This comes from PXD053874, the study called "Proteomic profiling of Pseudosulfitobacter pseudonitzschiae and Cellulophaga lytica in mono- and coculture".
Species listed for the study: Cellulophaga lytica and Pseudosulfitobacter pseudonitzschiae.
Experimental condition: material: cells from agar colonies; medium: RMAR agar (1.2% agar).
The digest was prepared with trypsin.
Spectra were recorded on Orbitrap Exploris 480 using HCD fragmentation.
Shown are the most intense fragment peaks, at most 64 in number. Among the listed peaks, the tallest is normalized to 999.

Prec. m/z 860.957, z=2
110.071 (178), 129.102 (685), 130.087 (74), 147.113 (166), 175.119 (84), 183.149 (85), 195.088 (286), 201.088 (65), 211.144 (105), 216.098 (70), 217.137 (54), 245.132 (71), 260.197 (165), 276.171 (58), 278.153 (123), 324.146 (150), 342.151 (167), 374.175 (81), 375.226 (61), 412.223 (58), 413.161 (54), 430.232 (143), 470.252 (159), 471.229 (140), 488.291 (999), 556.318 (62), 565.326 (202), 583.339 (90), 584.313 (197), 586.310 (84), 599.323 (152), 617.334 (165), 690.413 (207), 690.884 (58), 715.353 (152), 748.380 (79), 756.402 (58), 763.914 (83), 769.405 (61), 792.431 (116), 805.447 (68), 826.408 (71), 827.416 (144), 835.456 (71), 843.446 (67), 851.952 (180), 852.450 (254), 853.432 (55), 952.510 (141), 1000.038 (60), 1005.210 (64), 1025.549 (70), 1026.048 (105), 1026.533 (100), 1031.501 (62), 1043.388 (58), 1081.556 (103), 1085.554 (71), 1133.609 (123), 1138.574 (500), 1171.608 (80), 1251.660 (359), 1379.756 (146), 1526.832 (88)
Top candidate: HGFKLGEFDTTVTLR
Est. probability: 0.99
Other contenders: n/a
Mods: none; Elemental formula: C78H121N21O23; Calculated mass: 1719.8944 Da; Matched intensity: 43%; Bonds covered: 10 of 14; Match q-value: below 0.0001; Source protein: TonB-dependent receptor plug (Celly_1082, F0REV6); Taxon: Cellulophaga lytica
Fragment annotation: 1138.574: y10+, 1251.660: y11+, 195.088: b2+, 852.450: p-NH3++, 690.413: y6+, 565.326: b5-H2O+, 851.952: p-H2O++, 110.071: imm(H), 342.151: b3+, 617.334: y11-H2O++, 470.252: b4+, 324.146: b3-H2O+, 1379.756: y12+, 952.510: y8+, 792.431: y14++, 1081.556: y9+, 583.339: b5+, 1526.832: y13+, 175.119: y1+, 763.914: y13++, 805.447: y7+, 1031.501: b9+, 769.405: b7+, 276.171: int(FK)